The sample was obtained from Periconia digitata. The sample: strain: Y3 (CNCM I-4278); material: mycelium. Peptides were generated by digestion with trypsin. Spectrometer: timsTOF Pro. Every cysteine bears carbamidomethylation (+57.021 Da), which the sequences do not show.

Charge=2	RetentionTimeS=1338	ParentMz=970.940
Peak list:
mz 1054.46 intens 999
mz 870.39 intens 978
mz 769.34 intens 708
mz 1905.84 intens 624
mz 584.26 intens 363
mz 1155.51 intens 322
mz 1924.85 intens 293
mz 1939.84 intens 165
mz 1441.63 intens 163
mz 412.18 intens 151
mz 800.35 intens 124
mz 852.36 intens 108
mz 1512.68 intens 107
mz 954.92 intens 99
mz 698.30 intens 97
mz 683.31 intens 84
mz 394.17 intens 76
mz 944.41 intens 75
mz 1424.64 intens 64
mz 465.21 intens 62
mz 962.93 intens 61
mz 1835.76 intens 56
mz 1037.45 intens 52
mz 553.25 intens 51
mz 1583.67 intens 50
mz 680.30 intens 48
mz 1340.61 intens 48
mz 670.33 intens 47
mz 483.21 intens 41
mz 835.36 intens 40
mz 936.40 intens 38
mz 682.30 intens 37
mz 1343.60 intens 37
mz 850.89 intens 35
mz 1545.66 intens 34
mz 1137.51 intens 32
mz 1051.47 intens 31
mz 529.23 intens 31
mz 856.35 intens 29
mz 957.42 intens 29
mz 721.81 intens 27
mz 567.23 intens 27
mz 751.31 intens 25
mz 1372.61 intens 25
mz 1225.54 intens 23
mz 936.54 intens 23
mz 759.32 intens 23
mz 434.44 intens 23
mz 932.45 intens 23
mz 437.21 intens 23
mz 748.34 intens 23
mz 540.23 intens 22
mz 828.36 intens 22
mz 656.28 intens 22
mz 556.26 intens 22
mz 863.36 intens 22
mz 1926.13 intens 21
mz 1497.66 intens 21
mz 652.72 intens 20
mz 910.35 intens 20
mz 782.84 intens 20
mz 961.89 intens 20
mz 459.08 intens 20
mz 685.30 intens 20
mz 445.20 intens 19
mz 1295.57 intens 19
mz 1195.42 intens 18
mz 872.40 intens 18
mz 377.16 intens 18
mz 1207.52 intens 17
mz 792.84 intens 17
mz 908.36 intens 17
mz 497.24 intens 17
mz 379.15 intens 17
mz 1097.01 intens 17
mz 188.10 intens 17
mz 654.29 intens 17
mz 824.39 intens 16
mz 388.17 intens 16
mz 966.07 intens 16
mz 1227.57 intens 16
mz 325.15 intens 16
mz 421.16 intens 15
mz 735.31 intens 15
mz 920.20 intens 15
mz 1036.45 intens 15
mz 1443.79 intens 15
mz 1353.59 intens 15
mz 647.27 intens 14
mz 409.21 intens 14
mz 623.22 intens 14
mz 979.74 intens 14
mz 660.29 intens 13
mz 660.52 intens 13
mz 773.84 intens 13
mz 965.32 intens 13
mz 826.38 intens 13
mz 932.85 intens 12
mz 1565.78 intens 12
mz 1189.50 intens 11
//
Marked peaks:
mz,ion
409.21,y3 +FDK
682.30,y6 +EGS
769.34,y7 +S
856.35,y8 +S
957.42,y9 +T
1054.46,y10 +P
1155.51,y11 +T
1340.61,y13 +NA
1441.63,y14 +T
1512.68,y15 +A
800.35,y16++ +S
1036.45,y10-H2O
1037.45,y10-NH3
1137.51,y11-H2O
1424.64,y14-NH3
748.34,y15-NH3++
325.15,b3-NH3
412.18,b4-NH3
483.21,b5-NH3
584.26,b6-NH3
698.30,b7-NH3
870.39,b9-NH3
Call: QNVSATNATPTSSEGSFDK (99%)
Modified residues: none | Formula: C79H125N23O34 | Cleavages seen: 11 of 18 | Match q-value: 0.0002 | Organism: Periconia digitata | Observed mass: 1939.865 Da | Stretches of unproven order: Q1-V3, N7-A8, E14-S16, F17-K19